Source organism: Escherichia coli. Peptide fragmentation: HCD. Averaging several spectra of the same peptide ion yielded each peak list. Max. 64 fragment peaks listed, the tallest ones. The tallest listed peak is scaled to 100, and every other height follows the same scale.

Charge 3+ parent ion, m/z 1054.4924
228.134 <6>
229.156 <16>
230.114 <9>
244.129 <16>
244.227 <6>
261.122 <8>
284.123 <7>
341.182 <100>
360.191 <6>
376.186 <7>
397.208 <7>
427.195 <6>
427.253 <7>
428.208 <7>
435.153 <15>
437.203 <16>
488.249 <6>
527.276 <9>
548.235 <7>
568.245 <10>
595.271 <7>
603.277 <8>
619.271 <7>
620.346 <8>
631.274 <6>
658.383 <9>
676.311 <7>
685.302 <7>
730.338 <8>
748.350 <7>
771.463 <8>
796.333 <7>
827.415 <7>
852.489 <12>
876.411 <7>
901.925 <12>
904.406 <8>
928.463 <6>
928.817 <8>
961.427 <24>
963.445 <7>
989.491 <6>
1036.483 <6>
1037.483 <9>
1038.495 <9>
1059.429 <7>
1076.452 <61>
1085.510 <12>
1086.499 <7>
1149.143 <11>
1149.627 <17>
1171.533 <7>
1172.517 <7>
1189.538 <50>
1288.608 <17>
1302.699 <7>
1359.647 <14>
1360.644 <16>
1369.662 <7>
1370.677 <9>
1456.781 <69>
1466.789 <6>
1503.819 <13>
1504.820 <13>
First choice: FDGDITVQLQGDGPMN(deam)LAVIN(deam)GNNNQQMR 0.90
Modified residues: deamidation on N16 and deamidation on N21; Elemental formula: C131H209N39O48S2; Calculated monoisotopic mass: 3160.4554 Da; Matched intensity: 32%; From protein: 33 kDa chaperonin (hslO, P0A6Y5); Residues: 61-89; Organism: Escherichia coli
Identified fragments: 904.41 y7 | 961.43 y8 +G | 1076.45 y9 +N(deam) | 1189.54 y10 +I | 595.27 y10++ | 1288.61 y11 +V | 1359.65 y12 +A | 435.15 b4 | 548.24 b5 +I | 748.35 b7 +TV | 876.41 b8 +Q | 989.49 b9 +L | 1059.43 y9-NH3 | 1172.52 y10-NH3 | 631.27 b6-H2O | 730.34 b7-H2O | 1360.64 y12 13C